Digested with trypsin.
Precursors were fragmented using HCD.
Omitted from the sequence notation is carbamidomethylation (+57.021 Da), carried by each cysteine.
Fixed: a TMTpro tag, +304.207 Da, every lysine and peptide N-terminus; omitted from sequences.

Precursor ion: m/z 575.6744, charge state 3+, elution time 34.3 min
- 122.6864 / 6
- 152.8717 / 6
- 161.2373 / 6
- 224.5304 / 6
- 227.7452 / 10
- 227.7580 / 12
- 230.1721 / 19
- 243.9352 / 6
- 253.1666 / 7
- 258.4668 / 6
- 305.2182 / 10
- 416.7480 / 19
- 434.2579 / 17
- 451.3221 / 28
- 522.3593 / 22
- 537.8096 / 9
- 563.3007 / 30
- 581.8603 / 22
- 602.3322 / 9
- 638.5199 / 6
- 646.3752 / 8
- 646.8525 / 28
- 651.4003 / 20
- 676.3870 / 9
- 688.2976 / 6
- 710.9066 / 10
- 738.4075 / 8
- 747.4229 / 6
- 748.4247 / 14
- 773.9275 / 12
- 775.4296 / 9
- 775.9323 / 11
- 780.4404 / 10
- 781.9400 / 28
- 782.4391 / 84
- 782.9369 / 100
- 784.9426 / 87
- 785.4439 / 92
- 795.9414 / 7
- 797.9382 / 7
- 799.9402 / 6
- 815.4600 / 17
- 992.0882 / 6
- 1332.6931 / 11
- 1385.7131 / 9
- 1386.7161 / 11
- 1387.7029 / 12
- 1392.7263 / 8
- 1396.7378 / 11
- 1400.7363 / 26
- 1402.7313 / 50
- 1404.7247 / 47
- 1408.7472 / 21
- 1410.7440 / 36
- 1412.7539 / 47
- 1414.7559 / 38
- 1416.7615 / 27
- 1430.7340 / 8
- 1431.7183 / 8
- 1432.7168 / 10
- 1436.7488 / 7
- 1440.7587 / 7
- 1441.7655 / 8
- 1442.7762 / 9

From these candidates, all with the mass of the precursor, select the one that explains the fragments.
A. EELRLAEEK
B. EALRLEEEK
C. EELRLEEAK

C, that is, EELRLEEAK. b and y ions that find a matching peak: 8 for A, 3 for B and 12 for C.

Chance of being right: 99%
Peak identities: 451.3221 y1; 522.3593 y2; 651.4003 y3; 780.4404 y4; 581.8603 y7(2+); 646.3752 y8(2+); 434.2579 b1; 563.3007 b2; 676.3870 b3; 416.7480 b4(2+); 537.8096 b6(2+); 602.3322 b7(2+); 253.1666 y2-NH3(2+); 815.4600 b4-NH3